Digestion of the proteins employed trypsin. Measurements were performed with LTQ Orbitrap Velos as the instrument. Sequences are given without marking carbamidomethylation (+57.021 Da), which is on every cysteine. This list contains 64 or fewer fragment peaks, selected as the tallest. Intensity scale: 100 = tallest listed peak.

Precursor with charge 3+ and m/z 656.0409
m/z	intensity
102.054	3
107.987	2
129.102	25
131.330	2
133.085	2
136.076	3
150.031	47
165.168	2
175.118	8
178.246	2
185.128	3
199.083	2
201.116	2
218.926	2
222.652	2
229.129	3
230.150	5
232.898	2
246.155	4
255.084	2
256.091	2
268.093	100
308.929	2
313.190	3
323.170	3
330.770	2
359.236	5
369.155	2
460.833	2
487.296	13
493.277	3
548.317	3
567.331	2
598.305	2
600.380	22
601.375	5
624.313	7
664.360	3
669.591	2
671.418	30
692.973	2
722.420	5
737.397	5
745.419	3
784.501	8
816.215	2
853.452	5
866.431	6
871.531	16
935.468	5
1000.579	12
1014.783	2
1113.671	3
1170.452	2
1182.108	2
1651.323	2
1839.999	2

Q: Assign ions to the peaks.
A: 102.054 Imm-E | 175.118 y1+ | 229.129 y2-NH3+ | 230.150 b2+ | 246.155 y2+ | 323.170 internal PPGA | 359.236 y3+ | 487.296 y4+ | 493.277 internal PPGALG | 600.380 y5+ | 671.418 y6+ | 722.420 b8+ | 784.501 y7+ | 853.452 b9+ | 871.531 y8+ | 1000.579 y9+

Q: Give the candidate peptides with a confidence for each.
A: TKPPGALGMLESLALQIAR [99%]

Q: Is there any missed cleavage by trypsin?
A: No, none.

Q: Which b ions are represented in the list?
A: b2, b8 and b9.

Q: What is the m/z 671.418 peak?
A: m/z 671.418: y6+, the last 6 residues (ALQIAR), charge 1+.